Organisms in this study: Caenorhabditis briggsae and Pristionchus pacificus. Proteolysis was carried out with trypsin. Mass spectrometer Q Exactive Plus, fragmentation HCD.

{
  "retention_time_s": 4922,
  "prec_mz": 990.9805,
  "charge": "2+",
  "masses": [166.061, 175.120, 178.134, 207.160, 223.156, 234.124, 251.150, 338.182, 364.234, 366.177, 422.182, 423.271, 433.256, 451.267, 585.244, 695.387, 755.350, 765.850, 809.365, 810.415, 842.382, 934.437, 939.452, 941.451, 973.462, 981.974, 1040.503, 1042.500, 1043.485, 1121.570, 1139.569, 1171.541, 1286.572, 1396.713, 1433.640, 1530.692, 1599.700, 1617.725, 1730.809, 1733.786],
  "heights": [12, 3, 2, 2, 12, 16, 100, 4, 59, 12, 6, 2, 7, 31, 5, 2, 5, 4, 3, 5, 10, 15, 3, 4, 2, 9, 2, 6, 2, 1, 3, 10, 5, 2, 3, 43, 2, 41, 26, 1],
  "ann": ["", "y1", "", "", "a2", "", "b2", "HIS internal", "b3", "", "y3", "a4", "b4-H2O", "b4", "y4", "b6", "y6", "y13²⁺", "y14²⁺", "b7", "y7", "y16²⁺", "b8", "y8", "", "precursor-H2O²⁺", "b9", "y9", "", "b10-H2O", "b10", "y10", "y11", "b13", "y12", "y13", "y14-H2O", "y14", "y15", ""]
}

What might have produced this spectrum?
LHISPFDETVSGLYSC[Carbamidomethyl]R [firm, 99%]

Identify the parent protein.
Basement membrane-specific heparan sulfate proteoglycan core protein (WBGene00099475, A0A8R1YA67, Pristionchus pacificus), residues 3098 to 3114.

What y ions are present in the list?
y1, y3, y4, y6, y7, y8, y9, y10, y11, y12, y13, y14, y15 and y16.